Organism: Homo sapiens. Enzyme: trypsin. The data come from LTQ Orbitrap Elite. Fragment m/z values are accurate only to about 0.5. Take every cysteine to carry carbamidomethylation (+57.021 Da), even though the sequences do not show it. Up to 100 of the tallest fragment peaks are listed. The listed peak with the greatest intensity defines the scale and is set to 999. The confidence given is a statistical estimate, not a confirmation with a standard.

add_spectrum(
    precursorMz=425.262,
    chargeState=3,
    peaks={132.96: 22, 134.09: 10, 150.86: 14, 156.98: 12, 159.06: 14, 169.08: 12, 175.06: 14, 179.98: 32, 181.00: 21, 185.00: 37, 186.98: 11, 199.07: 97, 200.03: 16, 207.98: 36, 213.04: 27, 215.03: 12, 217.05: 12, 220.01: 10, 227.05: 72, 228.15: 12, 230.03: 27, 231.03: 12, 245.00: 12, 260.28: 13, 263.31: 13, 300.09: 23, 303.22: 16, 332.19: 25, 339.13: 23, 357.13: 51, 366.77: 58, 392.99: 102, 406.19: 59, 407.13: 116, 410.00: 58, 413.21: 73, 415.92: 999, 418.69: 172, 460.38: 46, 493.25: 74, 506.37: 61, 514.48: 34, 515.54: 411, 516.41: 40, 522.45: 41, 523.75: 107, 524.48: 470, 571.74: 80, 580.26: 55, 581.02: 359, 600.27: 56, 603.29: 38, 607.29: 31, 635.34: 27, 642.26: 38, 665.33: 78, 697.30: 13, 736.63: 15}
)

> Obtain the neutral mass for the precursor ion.
Multiplying (m/z − 1.00728) by 3 gives a neutral mass of 1272.764 Da.

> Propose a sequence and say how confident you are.
ILQEHEQIK[Label:2H(4)]K[Label:2H(4)]
Match probability: 95%

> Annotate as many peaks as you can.
524.48: y4 or y8^2
515.54: y8-H2O^2
581.02: y9^2
199.07: a2 or y3^2
227.05: b2
506.37: y4-H2O
460.38: y7^2

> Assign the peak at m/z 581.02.
The ion observed at m/z 581.02 is y9^2. It represents the last 9 residues (LQEHEQIKK), charge 2+.